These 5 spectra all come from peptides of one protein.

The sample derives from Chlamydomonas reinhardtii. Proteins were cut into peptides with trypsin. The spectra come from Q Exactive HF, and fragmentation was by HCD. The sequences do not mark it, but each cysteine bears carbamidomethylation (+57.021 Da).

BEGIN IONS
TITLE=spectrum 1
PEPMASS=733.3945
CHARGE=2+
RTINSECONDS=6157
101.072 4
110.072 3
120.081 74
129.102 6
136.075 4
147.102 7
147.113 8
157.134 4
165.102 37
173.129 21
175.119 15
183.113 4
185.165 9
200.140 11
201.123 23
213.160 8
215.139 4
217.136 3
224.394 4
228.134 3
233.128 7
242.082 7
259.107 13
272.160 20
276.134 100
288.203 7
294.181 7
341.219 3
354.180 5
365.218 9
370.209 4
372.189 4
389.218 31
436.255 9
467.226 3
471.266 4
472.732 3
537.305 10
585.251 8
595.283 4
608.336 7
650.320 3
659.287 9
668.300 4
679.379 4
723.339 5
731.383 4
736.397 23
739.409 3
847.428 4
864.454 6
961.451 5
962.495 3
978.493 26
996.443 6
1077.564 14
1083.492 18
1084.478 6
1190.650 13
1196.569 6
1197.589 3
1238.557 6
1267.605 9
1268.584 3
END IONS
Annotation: y(1) +K (147.113); y(2) +F (294.181); y(3) +A (365.218); y(4) +A (436.255); y(5) +T (537.305); y(6) +A (608.336); y(7) +A (679.379); y(8) +G (736.397); y(9) +Q (864.454); y(10) +N (978.493); y(11) +V (1077.564); y(12) +L (1190.650); b(2) +FQ (276.134); b(3) +L (389.218); y(1)-H2O (129.102); y(9)-NH3 (847.428); b(2)-NH3 (259.107); b(3)-NH3 (372.189); b(4)-NH3 (471.266); internal LV-CO (185.165); internal LV (213.160); internal QLV (341.219); immonium Q (101.072); immonium F (120.081)
Best hit: FQLVNQGAATAAFK
P(correct): 0.99
Competing matches: n/a

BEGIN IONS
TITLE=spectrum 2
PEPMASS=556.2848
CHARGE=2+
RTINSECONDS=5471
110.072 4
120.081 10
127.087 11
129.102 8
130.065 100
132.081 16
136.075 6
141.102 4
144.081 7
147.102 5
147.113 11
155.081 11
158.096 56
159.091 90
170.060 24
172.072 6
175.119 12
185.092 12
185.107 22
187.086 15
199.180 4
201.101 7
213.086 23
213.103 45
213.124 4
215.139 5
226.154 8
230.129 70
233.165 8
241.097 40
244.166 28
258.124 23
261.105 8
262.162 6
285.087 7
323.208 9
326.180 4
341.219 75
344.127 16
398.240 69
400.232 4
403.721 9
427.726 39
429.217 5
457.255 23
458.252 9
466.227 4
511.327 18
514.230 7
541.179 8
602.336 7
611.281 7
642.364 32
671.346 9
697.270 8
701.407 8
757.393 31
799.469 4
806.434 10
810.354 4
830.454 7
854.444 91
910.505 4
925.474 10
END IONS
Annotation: y(1) +K (147.113); y(2) +P (244.166); y(3) +P (341.219); y(4) +G (398.240); y(5) +L (511.327); y(6) +M (642.364); y(7) +D (757.393); y(8) +P (854.444); y(8)++ (427.726); y(9) +A (925.474); b(2) +WA (258.124); y(1)-H2O (129.102); y(2)-H2O (226.154); y(3)-H2O (323.208); a(2) (230.129); internal GP-CO (127.087); internal GP (155.081); internal PD-CO (185.092); internal PD (213.086); internal PDM (344.127); internal PDMLG (514.230); immonium W (159.091)
Best hit: WAPDMLGPPK
P(correct): 0.99
Competing matches: n/a

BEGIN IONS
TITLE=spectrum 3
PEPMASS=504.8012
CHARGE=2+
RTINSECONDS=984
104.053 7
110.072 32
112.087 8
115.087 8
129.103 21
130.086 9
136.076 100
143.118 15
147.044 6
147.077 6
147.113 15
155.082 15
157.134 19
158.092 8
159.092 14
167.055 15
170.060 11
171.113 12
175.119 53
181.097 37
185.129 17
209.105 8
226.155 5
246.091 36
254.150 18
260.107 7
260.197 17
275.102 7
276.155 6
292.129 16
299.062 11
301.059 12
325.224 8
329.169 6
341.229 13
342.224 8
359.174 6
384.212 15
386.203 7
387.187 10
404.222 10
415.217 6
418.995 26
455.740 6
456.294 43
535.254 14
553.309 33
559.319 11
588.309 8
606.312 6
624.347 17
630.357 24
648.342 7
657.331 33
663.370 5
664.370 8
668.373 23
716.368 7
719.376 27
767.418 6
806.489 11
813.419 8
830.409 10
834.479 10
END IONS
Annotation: y(1) +R (175.119); y(4) +APL (456.294); y(6) +PD (668.373); b(2) +LA (185.129); b(3) +R (341.229); b(5) +PD (553.309); b(6) +A (624.347); b(8) +PL (834.479); y(1)-NH3 (158.092); a(2) (157.134); a(8) (806.489); immonium R-NH3 (112.087)
Best hit: LARPDAPLR
P(correct): 0.98
Competing matches: n/a

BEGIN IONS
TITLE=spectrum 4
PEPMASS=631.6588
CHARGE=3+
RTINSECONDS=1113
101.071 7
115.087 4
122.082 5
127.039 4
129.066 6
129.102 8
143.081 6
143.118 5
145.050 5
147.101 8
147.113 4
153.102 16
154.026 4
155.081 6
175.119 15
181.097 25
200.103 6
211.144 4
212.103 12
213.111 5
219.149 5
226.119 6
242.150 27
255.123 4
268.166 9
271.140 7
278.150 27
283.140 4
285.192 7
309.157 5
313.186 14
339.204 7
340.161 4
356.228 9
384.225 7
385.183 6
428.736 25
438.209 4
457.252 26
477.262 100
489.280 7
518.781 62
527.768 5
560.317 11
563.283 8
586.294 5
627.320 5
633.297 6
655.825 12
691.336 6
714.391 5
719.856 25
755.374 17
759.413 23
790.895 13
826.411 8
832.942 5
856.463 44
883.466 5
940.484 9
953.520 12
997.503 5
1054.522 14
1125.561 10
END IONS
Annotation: y(1) +R (175.119); y(4) +PAN (457.252); y(5) +E (586.294); y(6) +K (714.391); y(8) +PE (940.484); y(9) +G (997.503); y(10) +G (1054.522); y(10)++ (527.768); y(11) +A (1125.561); y(11)++ (563.283); y(13)++ +GA (627.320); y(14)++ +G (655.825); y(15)++ +A (691.336); y(16)++ +G (719.856); y(17)++ +A (755.374); y(18)++ +A (790.895); y(19)++ +A (826.411); b(2) +AG (129.066); b(3) +L (242.150); b(4) +A (313.186); b(5) +A (384.225); a(2) (101.071); a(4) (285.192); a(5) (356.228); internal AAG (200.103); internal GGP (212.103); internal AAAG (271.140); internal PAN (283.140)
Best hit: AGLAAAGAGGAAGGPEKEPANR
P(correct): 0.99
Competing matches: n/a

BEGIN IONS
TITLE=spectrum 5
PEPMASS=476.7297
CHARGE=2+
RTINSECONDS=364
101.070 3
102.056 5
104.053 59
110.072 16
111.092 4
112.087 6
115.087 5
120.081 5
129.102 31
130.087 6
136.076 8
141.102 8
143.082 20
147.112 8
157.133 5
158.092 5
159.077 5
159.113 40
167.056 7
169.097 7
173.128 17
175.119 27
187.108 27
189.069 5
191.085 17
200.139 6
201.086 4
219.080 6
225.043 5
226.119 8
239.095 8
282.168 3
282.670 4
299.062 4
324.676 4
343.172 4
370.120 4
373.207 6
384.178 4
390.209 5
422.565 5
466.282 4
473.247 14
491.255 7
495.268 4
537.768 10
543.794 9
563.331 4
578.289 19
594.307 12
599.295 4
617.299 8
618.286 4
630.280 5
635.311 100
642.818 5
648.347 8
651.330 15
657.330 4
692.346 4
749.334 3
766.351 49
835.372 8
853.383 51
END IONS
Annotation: y(1) +R (175.119); y(3) +NT (390.209); y(4) +T (491.255); y(5) +S (578.289); y(6) +G (635.311); y(7) +M (766.351); y(8) +S (853.383); b(2) +VS (187.108); y(1)-NH3 (158.092); y(4)-H2O (473.247); y(6)-H2O (617.299); y(6)-NH3 (618.286); y(8)-H2O (835.372); b(2)-H2O (169.097); a(2) (159.113); internal MG (189.069); internal SM-CO (191.085); internal SM (219.080); immonium M (104.053); immonium R-NH3 (112.087)
Best hit: VSMGSTNTR
P(correct): 0.99
Competing matches: n/a

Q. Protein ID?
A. Calponin-homology (CH) domain-containing protein (CHLRE_17g704300v5, A0A2K3CP55).